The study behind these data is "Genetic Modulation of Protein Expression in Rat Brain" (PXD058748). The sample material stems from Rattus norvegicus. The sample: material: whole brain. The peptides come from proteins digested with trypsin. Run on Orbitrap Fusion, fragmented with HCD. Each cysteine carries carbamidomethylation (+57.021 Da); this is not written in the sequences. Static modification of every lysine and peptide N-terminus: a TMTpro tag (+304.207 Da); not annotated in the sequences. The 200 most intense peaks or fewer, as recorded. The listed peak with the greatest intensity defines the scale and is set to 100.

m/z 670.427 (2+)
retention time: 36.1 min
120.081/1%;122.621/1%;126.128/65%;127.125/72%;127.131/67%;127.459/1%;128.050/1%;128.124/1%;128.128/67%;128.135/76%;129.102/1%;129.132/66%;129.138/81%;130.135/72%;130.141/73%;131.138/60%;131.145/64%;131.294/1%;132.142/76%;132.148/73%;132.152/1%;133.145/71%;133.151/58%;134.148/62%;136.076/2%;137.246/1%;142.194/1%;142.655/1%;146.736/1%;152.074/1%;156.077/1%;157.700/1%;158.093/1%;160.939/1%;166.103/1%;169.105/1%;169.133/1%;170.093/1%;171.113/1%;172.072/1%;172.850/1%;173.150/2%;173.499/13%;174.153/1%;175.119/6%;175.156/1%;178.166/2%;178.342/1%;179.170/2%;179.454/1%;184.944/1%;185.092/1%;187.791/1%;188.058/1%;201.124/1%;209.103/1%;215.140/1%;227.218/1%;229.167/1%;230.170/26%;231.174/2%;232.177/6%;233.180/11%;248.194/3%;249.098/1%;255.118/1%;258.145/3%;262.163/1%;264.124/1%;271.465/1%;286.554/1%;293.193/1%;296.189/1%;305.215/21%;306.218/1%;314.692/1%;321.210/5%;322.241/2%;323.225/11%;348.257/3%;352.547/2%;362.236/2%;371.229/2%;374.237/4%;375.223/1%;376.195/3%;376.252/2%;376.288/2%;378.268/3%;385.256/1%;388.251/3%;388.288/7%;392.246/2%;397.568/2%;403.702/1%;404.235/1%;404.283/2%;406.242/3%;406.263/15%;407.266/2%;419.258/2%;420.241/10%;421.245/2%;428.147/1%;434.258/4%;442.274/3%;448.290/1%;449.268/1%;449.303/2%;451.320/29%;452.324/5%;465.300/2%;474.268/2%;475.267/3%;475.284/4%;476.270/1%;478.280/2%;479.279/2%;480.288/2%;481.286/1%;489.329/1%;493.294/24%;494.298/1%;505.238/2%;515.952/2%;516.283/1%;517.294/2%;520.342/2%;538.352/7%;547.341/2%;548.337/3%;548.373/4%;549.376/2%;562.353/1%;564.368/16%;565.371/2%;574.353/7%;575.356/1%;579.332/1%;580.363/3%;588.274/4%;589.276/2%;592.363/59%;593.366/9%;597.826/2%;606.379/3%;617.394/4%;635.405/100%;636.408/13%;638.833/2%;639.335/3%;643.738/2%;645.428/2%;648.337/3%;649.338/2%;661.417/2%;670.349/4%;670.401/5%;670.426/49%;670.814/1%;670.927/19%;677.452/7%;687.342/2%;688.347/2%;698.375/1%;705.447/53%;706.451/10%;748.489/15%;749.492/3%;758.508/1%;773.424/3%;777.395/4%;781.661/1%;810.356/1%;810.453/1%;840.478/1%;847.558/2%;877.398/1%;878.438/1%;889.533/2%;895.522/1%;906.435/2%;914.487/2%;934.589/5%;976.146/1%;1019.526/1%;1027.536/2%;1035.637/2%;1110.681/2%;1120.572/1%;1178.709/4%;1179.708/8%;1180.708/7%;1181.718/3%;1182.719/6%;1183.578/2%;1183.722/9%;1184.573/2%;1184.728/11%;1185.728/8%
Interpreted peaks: 451.320 y1 | 538.352 y2 | 635.405 y3 | 748.489 y4 | 847.558 y5 | 934.589 y6 | 406.263 b1 | 493.294 b2 | 592.363 b3 | 705.447 b4 | 889.533 b6 | 520.342 y2-H2O | 617.394 y3-H2O | 475.284 b2-H2O | 574.353 b3-H2O | 378.268 a1 | 465.300 a2 | 564.368 a3 | 677.452 a4 | 661.417 parent-H2O^2+ | 670.426 parent^2+ | 185.092 PS internal | 305.215 tag ion | 126.128 reporter | 127.125 reporter | 127.131 reporter | 128.124 reporter | 128.128 reporter | 128.135 reporter | 129.132 reporter | 129.138 reporter | 130.135 reporter | 130.141 reporter | 131.138 reporter | 131.145 reporter | 132.142 reporter | 132.148 reporter | 132.152 reporter | 133.145 reporter | 133.151 reporter | 134.148 reporter | 306.218 tag ion isotope | 407.266 b1 isotope | 452.324 y1 isotope | 494.298 b2 isotope | 565.371 a3 isotope | 575.356 b3-H2O isotope | 593.366 b3 isotope | 636.408 y3 isotope | 670.927 parent^2+ isotope | 706.451 b4 isotope | 749.492 y4 isotope
Peptide call: TSVIPSK (firm, 99%)
PTMs: only the fixed ones
Molecular formula: C48[13C]14H108N10[15N]4O17
Calculated mass: 1338.8368 Da
Cleavages seen: 6 of 6
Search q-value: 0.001
Measured neutral mass: 1338.839 Da
Stretches of unproven order: none